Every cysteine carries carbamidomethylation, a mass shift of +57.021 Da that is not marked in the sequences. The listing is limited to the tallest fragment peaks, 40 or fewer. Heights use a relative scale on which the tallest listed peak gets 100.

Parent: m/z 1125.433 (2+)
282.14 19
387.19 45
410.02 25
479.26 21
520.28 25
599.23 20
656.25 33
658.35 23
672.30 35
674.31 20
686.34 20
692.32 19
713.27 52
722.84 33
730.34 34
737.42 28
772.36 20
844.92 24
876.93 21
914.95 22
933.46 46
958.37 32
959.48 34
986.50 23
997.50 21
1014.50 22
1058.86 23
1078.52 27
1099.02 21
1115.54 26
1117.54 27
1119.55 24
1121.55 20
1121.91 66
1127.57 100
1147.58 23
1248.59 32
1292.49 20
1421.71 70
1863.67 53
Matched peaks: y6 at 599.23, y7 +G at 656.25, y8 +G at 713.27, y11 +GGM at 958.37, y22 at 1863.67, b4 at 387.19, b7 +PGM at 672.30, b15 at 1292.49, b3-18 at 282.14
Best match: EVASPGMGGGGM(ox)GGMGGMGGMGGMGF
Estimated confidence: very low
Other possibilities: EVASPGMGGGGMGGM(ox)GGMGGMGGMGF [very low]
The peaks do not settle the modification site.
Precursor neutral mass: 2248.851 Da

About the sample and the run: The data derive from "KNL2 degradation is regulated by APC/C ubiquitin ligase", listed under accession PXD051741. The sample originates from Arabidopsis thaliana. Conditions of this sample: extract: IgG bead affinity purification, in-gel tryptic digest. Digestion: trypsin. The instrument in this experiment was maXis.